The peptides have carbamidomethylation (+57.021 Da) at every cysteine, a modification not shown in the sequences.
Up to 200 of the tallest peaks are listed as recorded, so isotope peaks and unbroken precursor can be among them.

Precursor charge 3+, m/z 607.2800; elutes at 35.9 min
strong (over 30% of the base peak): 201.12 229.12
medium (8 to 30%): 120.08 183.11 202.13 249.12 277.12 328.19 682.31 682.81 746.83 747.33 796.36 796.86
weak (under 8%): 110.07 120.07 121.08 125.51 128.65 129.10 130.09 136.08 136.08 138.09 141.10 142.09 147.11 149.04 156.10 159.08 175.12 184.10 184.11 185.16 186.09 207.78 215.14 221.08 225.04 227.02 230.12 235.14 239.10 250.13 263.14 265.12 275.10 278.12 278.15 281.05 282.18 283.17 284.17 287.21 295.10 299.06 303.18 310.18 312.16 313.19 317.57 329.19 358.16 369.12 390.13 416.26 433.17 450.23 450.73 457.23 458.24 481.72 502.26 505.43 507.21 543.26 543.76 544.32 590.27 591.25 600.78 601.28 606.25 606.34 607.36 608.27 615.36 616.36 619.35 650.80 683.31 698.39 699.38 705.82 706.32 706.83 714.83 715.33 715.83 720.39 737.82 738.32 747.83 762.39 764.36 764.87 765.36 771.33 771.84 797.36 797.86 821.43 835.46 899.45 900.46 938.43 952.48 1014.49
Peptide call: DLVEYDADHM[+15.9949]AQLQR
Conf.: 0.99
Mods: oxidation on M10
Monoisotopic mass: 1818.8207 Da
Explained intensity: 70%
Bond coverage: 13 of 14
Protein: Exocyst complex component 8 (EXOC8, Q8IYI6)
Taxon: Homo sapiens
Precursor neutral mass: 1818.818 Da
Stretches of unproven order: D1-L2
Peak identities: {"110.07": "Imm-H", "136.08": "Imm-Y", "175.12": "y1", "201.12": "a2", "202.13": "a2 M+1", "229.12": "b2", "230.12": "b2 M+1", "303.18": "y2", "310.18": "b3-H2O", "313.19": "internal-AQL", "328.19": "b3", "329.19": "b3 M+1", "416.26": "y3", "450.23": "y7^2+", "450.73": "y7^2+ M+1", "457.23": "b4", "543.26": "y9^2+", "543.76": "y9^2+ M+1", "544.32": "y4", "600.78": "y10^2+", "601.28": "y10^2+ M+1", "615.36": "y5", "616.36": "y5 M+1", "682.31": "y11^2+", "682.81": "y11^2+ M+1", "683.31": "y11^2+ M+2", "698.39": "y6-CH4SO", "714.83": "y12-CH4SO^2+", "715.33": "y12-CH4SO^2+ M+1", "715.83": "y12-CH4SO^2+ M+2", "737.82": "y12-H2O^2+", "738.32": "y12-H2O^2+ M+1", "746.83": "y12^2+", "747.33": "y12^2+ M+1", "747.83": "y12^2+ M+2", "762.39": "y6", "764.36": "y13-CH4SO^2+", "764.87": "y13-CH4SO^2+ M+1", "796.36": "y13^2+", "796.86": "y13^2+ M+1", "797.36": "y13^2+ M+2", "797.86": "y13^2+ M+3", "835.46": "y7-CH4SO", "899.45": "y7", "900.46": "y7 M+1", "1014.49": "y8"}

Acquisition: Sample species: Homo sapiens. How were the ions fragmented? By HCD.